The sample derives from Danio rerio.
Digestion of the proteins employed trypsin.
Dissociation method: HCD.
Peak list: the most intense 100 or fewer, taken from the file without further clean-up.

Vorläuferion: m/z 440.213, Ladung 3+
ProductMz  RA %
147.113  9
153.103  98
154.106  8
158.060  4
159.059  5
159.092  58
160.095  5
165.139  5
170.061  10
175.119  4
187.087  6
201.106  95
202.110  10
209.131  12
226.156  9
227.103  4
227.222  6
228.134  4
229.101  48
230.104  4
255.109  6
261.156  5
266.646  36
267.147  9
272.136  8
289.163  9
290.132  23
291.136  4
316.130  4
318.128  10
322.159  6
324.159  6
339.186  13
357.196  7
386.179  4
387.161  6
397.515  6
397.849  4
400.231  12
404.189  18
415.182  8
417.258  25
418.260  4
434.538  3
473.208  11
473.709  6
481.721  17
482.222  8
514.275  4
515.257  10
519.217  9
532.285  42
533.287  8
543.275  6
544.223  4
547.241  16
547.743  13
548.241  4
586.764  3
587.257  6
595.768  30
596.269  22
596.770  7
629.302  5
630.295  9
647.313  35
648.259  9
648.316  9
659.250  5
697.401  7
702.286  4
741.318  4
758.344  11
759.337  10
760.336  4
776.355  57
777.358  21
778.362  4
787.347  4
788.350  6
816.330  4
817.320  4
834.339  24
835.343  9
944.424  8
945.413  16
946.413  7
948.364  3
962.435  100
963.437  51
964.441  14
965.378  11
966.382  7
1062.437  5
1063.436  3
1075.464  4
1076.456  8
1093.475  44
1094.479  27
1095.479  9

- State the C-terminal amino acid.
  Lysine, K.

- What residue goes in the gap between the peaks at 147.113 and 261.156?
  Between the peaks lies a gap of 114.043, matching asparagine (N), for which the residue mass is 114.043.

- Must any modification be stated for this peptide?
  No modifications to list.

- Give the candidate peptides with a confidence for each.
    KPMWEDDRNK (99%)

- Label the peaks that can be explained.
  147.113 (y1), 261.156 (y2), 417.258 (y3), 209.131 (y3++), 532.285 (y4), 266.646 (y4++), 647.313 (y5), 324.159 (y5++), 776.355 (y6), 962.435 (y7), 481.721 (y7++), 1093.475 (y8), 547.241 (y8++), 595.768 (y9++), 397.515 (y9+++), 226.156 (b2), 357.196 (b3), 543.275 (b4), 787.347 (b6), 586.764 (b9++), 400.231 (y3-NH3), 514.275 (y4-H2O), 515.257 (y4-NH3), 629.302 (y5-H2O), 758.344 (y6-H2O), 944.424 (y7-H2O), 945.413 (y7-NH3), 473.208 (y7-NH3++), 1075.464 (y8-H2O), 1076.456 (y8-NH3), 587.257 (y9-NH3++), 339.186 (b3-H2O), 434.538 (precursor-NH3+++), 201.106 (PM-CO internal), 229.101 (PM internal), 272.136 (DR internal), 290.132 (MW-CO internal), 316.130 (WE internal), 318.128 (MW internal), 386.179 (DRN internal), 387.161 (DDR internal), 415.182 (PMW internal), 544.223 (PMWE internal), 659.250 (PMWED internal), 159.092 (imm. W), 160.095 (imm. W isotope), 202.110 (PM-CO internal isotope), 230.104 (PM internal isotope), 267.147 (y4++ isotope), 291.136 (MW-CO internal isotope), 397.849 (y9+++ isotope), 418.260 (y3 isotope), 473.709 (y7-NH3++ isotope), 482.222 (y7++ isotope), 533.287 (y4 isotope), 547.743 (y8++ isotope), 548.241 (y8++ 2nd isotope), 596.269 (y9++ isotope), 596.770 (y9++ 2nd isotope), 648.316 (y5 isotope), 777.358 (y6 isotope), 778.362 (y6 2nd isotope), 946.413 (y7-NH3 isotope), 963.437 (y7 isotope), 964.441 (y7 2nd isotope), 1094.479 (y8 isotope), 1095.479 (y8 2nd isotope)